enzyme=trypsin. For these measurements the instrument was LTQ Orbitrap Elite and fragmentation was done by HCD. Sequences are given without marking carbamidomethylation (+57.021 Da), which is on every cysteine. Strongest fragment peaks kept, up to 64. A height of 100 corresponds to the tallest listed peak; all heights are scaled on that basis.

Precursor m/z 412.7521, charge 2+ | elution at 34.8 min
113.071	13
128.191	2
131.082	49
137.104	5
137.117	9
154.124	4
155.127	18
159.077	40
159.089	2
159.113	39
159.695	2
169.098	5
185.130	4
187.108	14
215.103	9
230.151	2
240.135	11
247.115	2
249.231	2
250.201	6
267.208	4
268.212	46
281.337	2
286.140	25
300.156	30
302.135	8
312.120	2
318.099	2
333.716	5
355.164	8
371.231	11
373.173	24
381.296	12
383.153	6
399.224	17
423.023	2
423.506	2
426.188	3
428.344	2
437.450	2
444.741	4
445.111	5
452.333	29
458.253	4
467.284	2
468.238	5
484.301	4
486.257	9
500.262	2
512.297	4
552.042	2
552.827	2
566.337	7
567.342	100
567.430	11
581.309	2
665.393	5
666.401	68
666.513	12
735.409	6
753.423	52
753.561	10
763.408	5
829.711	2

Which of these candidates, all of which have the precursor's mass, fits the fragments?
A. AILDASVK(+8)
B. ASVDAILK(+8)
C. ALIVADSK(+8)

Option B. Ion matches (b and y): 2 for A, 7 for B and 2 for C.

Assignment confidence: very high, 99%
Ions assigned: 131.082 -> a2 | 137.117 -> y1-H2O | 155.127 -> y1 | 159.077 -> b2 | 159.113 -> SV-CO internal | 169.098 -> SV-H2O internal | 185.130 -> AI internal | 187.108 -> SV internal | 215.103 -> VD internal | 230.151 -> a3 | 240.135 -> b3-H2O | 250.201 -> y2-H2O | 268.212 -> y2 | 286.140 -> VDA internal | 300.156 -> DAI internal | 302.135 -> SVD internal | 333.716 -> y6++ | 355.164 -> b4-H2O | 373.173 -> b4 | 381.296 -> y3 | 399.224 -> VDAI internal | 452.333 -> y4